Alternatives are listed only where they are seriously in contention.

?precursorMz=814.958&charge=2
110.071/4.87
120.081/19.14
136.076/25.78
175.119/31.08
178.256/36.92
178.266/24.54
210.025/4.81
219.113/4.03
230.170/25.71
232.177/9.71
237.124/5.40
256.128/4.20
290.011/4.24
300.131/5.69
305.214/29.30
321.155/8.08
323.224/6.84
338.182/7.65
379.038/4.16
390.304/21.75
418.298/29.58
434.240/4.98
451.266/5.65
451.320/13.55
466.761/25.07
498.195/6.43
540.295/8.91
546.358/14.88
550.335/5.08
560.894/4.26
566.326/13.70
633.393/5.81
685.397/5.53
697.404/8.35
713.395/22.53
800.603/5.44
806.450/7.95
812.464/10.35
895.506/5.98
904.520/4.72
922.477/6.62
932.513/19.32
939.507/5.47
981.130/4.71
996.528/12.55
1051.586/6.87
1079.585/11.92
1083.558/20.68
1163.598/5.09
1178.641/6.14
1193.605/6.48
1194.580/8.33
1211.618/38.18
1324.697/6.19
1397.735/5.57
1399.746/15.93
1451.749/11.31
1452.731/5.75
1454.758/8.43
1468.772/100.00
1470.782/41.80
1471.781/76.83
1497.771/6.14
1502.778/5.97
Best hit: [TMTpro]-LQSGNQFVLYR
Conf.: secure
Mods: a TMTpro tag on the N-terminus
Calculated monoisotopic mass: 1627.9007 Da
Explained intensity: 41%
Cleavages seen: 9 of 10
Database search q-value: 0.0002
From protein: HMW kininogen-II (Kng2, Q6S9I3)
Organism: Mus musculus
Precursor neutral mass: 1627.901 Da
Fragment matches:
175.119,y1+
338.182,y2+
451.266,y3+
550.335,y4+
697.404,y5+
939.507,y7+
996.528,y8+
1083.558,y9+
1211.618,y10+
418.298,b1+
546.358,b2+
633.393,b3+
932.513,b6+
1079.585,b7+
1178.641,b8+
321.155,y2-NH3+
434.240,y3-NH3+
922.477,y7-NH3+
1193.605,y10-H2O+
1194.580,y10-NH3+
390.304,a1+
904.520,a6+
1051.586,a7+
806.450,p-NH3++
300.131,internal-GNQ
120.081,F immonium
136.076,Y immonium
305.214,cleaved tag

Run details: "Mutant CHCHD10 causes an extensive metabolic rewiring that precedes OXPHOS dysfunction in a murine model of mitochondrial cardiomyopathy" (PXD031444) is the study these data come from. The biological material was derived from Mus musculus. Experimental condition: material: heart. The protease used was trypsin. Instrument used: Orbitrap Fusion Lumos. Fragmentation used: HCD.